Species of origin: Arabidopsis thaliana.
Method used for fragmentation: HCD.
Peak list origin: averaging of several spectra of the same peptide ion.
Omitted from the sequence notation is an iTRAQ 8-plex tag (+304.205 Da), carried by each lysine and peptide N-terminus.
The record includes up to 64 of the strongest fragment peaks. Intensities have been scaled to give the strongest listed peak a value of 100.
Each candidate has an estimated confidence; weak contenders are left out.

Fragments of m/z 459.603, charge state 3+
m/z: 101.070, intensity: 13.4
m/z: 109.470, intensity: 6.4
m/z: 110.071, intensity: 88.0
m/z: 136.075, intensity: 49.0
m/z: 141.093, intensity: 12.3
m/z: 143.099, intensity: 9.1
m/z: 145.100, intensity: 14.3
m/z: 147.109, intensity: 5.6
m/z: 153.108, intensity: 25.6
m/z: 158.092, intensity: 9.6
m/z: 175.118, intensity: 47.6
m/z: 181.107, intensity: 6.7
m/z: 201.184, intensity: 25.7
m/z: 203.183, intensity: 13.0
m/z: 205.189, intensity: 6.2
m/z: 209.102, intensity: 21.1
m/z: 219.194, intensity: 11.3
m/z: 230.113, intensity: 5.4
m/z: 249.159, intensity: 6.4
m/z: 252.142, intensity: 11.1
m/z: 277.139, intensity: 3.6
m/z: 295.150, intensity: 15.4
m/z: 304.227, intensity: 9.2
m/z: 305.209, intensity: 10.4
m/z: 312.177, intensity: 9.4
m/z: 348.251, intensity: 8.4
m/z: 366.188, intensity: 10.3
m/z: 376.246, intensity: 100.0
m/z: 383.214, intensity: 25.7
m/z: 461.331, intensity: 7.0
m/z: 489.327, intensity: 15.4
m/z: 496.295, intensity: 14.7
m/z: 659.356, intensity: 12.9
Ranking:
- AITQYIAHR (confidence 0.99)
Modifications: only the fixed ones; Molecular formula: C55[13C]7H101N18[15N]O16; Share of listed intensity explained: 75%; Bonds covered: 7 of 8; Order not fixed by the main ion series: T3-Q4
Identified fragments:
m/z: 101.070, intensity: 13.4, label: imm(Q)
m/z: 109.470, intensity: 6.4, label: ?
m/z: 110.071, intensity: 88.0, label: imm(H)
m/z: 136.075, intensity: 49.0, label: imm(Y)
m/z: 141.093, intensity: 12.3, label: ?
m/z: 143.099, intensity: 9.1, label: ?
m/z: 145.100, intensity: 14.3, label: ?
m/z: 147.109, intensity: 5.6, label: ?
m/z: 153.108, intensity: 25.6, label: ?
m/z: 158.092, intensity: 9.6, label: y_1-NH3
m/z: 175.118, intensity: 47.6, label: y_1
m/z: 181.107, intensity: 6.7, label: internal-AH-CO
m/z: 201.184, intensity: 25.7, label: ?
m/z: 203.183, intensity: 13.0, label: ?
m/z: 205.189, intensity: 6.2, label: ?
m/z: 209.102, intensity: 21.1, label: internal-AH
m/z: 219.194, intensity: 11.3, label: ?
m/z: 230.113, intensity: 5.4, label: internal-TQ
m/z: 249.159, intensity: 6.4, label: ?
m/z: 252.142, intensity: 11.1, label: ?
m/z: 277.139, intensity: 3.6, label: ?
m/z: 295.150, intensity: 15.4, label: y_2-NH3
m/z: 304.227, intensity: 9.2, label: ?
m/z: 305.209, intensity: 10.4, label: tag ion
m/z: 312.177, intensity: 9.4, label: y_2
m/z: 348.251, intensity: 8.4, label: a_1
m/z: 366.188, intensity: 10.3, label: y_3-NH3
m/z: 376.246, intensity: 100.0, label: b_1
m/z: 383.214, intensity: 25.7, label: y_3
m/z: 461.331, intensity: 7.0, label: a_2
m/z: 489.327, intensity: 15.4, label: b_2
m/z: 496.295, intensity: 14.7, label: y_4
m/z: 659.356, intensity: 12.9, label: y_5